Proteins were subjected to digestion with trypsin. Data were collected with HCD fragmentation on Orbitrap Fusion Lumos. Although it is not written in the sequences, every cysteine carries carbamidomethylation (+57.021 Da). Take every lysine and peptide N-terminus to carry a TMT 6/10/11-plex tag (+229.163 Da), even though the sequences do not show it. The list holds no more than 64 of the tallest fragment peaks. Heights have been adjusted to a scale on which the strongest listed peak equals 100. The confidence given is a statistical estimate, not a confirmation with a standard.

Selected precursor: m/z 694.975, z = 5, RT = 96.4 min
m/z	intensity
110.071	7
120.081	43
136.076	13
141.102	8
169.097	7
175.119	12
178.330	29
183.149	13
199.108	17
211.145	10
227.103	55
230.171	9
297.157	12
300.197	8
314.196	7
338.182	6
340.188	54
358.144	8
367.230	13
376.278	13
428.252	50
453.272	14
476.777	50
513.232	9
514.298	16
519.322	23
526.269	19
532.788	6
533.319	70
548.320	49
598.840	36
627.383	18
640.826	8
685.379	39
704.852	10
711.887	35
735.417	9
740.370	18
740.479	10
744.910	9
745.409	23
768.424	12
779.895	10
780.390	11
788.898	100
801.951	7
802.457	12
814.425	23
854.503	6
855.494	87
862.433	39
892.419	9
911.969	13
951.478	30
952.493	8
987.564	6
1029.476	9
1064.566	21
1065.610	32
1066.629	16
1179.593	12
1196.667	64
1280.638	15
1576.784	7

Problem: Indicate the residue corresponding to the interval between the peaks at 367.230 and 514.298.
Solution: The difference is 147.068, which corresponds to phenylalanine (F), residue mass 147.068.

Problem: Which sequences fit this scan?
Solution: HFLLDPLMPELLVFPAQTDLHEHPLYR
Chance of being right: 99%

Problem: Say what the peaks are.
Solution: 110.071 (Imm-H); 120.081 (Imm-F); 136.076 (Imm-Y); 141.102 (internal PA-CO); 169.097 (internal PA); 175.119 (y1); 183.149 (internal PL-CO); 199.108 (internal PE-CO); 211.145 (internal PL); 227.103 (internal PE); 230.171 (tag ion); 297.157 (internal PAQ); 314.196 (b3++); 338.182 (y2); 340.188 (internal PEL); 358.144 (internal MPE); 367.230 (b1); 428.252 (b5++); 453.272 (internal PELL); 476.777 (b6++); 513.232 (internal PAQTD); 514.298 (b2); 526.269 (y13+++); 532.788 (y8++); 533.319 (b7++); 548.320 (y4); 598.840 (b8++); 627.383 (b3); 640.826 (y10++); 685.379 (y5); 704.852 (y11++); 711.887 (b10++); 740.370 (y12++); 768.424 (b11++); 779.895 (y13-H2O++); 780.390 (y13-NH3++); 788.898 (y13++); 814.425 (y6); 855.494 (b5); 862.433 (y14++); 911.969 (y15++); 951.478 (y7); 987.564 (b15-H2O++); 1064.566 (y8); 1179.593 (y9); 1196.667 (b8); 1280.638 (y10); 1576.784 (y13)

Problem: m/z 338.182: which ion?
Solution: Ion: y2. m/z: 338.182. Corresponds to the last 2 residues (YR), charge 1+.

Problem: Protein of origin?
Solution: 28S rRNA (cytosine-C(5))-methyltransferase (NSUN5, Q96P11), residues 178 to 204.